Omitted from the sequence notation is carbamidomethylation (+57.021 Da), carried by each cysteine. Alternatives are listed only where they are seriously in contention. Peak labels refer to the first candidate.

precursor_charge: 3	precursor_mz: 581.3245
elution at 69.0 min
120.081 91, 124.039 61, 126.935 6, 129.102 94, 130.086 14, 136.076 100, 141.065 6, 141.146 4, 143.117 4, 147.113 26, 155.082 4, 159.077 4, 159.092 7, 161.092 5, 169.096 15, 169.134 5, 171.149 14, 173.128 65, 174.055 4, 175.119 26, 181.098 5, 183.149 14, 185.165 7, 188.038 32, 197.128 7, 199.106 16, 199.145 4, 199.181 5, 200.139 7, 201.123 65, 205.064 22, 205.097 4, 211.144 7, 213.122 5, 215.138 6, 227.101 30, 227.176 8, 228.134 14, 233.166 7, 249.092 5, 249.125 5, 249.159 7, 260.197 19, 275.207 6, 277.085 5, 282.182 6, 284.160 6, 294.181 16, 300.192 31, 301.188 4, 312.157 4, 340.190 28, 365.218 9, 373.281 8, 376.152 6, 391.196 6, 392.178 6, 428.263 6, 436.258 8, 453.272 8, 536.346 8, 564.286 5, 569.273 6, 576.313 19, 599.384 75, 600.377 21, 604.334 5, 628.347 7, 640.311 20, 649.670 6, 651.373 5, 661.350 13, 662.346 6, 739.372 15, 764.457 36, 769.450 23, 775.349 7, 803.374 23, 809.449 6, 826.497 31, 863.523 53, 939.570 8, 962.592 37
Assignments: immonium Y 136.076, y(1)-H2O 129.102, y(5) 599.384, y(5)++ 300.192, y(7) 826.497, y(1) 147.113, y(14)++ 769.450, b(8) 803.374, b(2) 205.064, b(7) 640.311, b(7)-CH4SO 576.313, y(2) 260.197, internal-PPV 294.181, b(8)-CH4SO 739.372, y(1)-NH3 130.086, internal-PPVA 365.218, y(3) 373.281, internal-PPVAA 436.258, internal-IPEI 453.272, internal-YLN 391.196, b(6) 569.273, b(2)-CH4SO 141.065
Putative peptide: GM[Oxidation]PPVAAYLNIPEIIK
Assignment confidence: almost certain
Formula: C81H132N18O22S
Calculated mass: 1740.9484 Da
Precursor error: +1.9 ppm
Explained intensity: 40%
Backbone bonds with an ion: 9 of 15
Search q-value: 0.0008
Taxon: Stylophora pistillata

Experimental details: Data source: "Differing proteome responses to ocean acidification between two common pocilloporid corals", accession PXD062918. Derived from Stylophora pistillata. Conditions of this sample: material: whole body tissue; treatment: seawater pCO2 ~940 ppm; time: 62 days; medium: seawater at 28 C; method: Q Exactive HF, label-free. Cleaved with trypsin. Ions fragmented via HCD.